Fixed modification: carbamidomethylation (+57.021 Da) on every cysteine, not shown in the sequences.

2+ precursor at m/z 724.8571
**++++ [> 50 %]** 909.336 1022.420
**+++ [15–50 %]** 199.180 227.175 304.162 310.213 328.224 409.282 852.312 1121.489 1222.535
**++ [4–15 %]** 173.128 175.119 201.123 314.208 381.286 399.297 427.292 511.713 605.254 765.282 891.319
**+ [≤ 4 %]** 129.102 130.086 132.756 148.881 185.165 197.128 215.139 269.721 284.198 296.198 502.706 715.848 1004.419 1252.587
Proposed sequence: IITVIGSCGEDER, probability 0.99
Molecular formula: C59H101N17O23S
Calculated monoisotopic mass: 1447.6977 Da
Matched intensity: 96%
Cleavages seen: 9 of 12
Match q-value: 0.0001
From protein: UDP-N-acetylmuramoyl-L-alanyl-D-glutamate--2,6-diaminopimelate ligase MurE homolog, chloroplastic (KIW84_070875, A0A9D4ZSV2)
Fragment matches:
173.13,internal-TV-CO
175.12,y1
197.13,internal-IT-H2O
199.18,a2
201.12,internal-TV
215.14,internal-IT
227.18,b2
296.20,internal-ITV-H2O
304.16,y2
310.21,b3-H2O
314.21,internal-ITV
328.22,b3
399.30,a4
409.28,b4-H2O
427.29,b4
502.71,y9-H2O²⁺
511.71,y9²⁺
605.25,y5
715.85,p-H2O²⁺
765.28,y6
852.31,y7
891.32,y8-H2O
909.34,y8
1004.42,y9-H2O
1022.42,y9
1121.49,y10
1222.54,y11

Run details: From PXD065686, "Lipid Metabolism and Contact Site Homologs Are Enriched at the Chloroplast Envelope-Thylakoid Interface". The sample derives from Lathyrus oleraceus. Sample details: material: chloroplast membrane fraction; extract: sucrose gradient membrane fraction, in-gel tryptic digest. Proteins were proteolysed with trypsin. Instrument: Orbitrap Eclipse.